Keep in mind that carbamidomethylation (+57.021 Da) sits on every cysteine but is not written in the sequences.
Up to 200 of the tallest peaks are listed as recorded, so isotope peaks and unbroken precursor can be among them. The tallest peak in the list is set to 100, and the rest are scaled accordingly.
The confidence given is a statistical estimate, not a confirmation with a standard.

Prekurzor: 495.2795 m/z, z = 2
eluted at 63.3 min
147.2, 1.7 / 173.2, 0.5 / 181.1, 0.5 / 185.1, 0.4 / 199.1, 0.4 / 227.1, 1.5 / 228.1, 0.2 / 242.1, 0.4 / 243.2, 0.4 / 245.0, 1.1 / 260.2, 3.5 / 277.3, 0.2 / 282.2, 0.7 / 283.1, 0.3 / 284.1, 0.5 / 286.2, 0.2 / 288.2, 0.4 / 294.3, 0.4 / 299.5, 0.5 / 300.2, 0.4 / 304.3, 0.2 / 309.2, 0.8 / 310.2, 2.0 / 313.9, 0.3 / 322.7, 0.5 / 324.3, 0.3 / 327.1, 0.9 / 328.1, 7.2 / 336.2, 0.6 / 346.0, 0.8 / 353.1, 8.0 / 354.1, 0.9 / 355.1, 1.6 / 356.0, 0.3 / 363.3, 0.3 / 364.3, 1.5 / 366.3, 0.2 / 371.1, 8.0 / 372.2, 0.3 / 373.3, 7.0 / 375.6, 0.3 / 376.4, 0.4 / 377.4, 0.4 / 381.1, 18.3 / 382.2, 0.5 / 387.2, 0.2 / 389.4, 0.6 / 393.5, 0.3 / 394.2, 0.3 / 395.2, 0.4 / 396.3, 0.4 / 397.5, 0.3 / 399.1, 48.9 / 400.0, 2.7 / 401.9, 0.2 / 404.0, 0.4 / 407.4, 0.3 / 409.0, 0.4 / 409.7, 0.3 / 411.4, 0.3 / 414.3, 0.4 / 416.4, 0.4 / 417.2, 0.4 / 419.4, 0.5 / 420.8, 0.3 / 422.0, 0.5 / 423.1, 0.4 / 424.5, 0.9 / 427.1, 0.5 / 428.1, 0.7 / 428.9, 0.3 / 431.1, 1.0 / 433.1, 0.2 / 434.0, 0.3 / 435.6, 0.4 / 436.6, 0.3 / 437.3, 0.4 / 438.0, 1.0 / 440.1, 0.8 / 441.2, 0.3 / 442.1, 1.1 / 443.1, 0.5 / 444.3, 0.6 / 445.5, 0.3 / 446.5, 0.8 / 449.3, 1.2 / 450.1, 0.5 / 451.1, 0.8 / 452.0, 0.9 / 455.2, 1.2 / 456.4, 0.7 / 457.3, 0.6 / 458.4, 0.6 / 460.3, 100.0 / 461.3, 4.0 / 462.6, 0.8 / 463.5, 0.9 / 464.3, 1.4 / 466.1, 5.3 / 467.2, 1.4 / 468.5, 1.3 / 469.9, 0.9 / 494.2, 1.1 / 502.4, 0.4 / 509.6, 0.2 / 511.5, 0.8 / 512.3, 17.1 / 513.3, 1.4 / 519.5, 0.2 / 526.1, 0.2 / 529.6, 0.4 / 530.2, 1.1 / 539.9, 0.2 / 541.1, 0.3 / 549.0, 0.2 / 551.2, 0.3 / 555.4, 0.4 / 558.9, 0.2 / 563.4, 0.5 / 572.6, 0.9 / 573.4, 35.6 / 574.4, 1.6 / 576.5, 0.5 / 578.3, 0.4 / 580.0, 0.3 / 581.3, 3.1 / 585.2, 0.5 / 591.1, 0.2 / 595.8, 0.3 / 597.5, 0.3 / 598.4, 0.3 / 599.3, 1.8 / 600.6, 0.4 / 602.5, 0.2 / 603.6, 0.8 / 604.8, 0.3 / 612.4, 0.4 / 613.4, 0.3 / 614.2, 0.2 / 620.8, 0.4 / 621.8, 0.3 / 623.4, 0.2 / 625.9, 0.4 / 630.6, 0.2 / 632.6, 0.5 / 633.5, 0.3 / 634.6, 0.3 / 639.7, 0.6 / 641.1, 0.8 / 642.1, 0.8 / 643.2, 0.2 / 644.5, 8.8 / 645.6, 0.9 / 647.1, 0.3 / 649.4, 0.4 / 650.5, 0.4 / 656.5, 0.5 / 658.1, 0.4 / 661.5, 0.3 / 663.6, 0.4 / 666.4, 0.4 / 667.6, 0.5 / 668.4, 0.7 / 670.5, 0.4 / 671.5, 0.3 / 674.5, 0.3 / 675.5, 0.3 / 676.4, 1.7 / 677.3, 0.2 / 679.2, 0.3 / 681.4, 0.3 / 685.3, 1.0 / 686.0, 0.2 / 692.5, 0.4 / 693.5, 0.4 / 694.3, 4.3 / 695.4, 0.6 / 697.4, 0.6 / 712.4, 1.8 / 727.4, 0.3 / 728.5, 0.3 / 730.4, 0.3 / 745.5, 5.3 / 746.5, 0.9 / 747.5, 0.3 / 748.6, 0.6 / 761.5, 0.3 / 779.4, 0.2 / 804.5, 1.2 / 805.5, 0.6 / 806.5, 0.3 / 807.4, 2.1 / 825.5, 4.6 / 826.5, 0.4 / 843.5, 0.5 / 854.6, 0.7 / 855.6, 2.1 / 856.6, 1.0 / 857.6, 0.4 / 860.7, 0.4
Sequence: EDTAISLLK (prob. 0.99)
Formula: C43H76N10O16
Theoretical neutral mass: 988.5441 Da
Error: +0.4 ppm
Backbone bonds with an ion: 6 of 8
Precursor neutral mass: 988.544 Da
Residues the ladder does not order: E1-D2, L8-K9
Assigned peaks: 260.2 is y2 | 328.1 is b3-H2O | 373.3 is y3 | 399.1 is b4-H2O | 400.0 is b4-H2O M+1 | 460.3 is y4 | 461.3 is y4 M+1 | 512.3 is b5-H2O | 513.3 is b5-H2O M+1 | 573.4 is y5 | 574.4 is y5 M+1 | 644.5 is y6 | 645.6 is y6 M+1 | 745.5 is y7 | 746.5 is y7 M+1 | 825.5 is b8-H2O | 826.5 is b8-H2O M+1

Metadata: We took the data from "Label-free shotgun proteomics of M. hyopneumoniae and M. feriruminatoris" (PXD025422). The study's record names Mesomycoplasma hyopneumoniae 232 and Mycoplasma feriruminatoris. Sample conditions: strain: 232; material: cells; medium: Hayflick medium without glucose with 0.5% sodium pyruvate; time: 48 h growth. The peptides result from digestion with trypsin. Mass spectrometer: LTQ Orbitrap Velos. Fragmentation method: CID. Fragment m/z values are accurate only to about 0.5.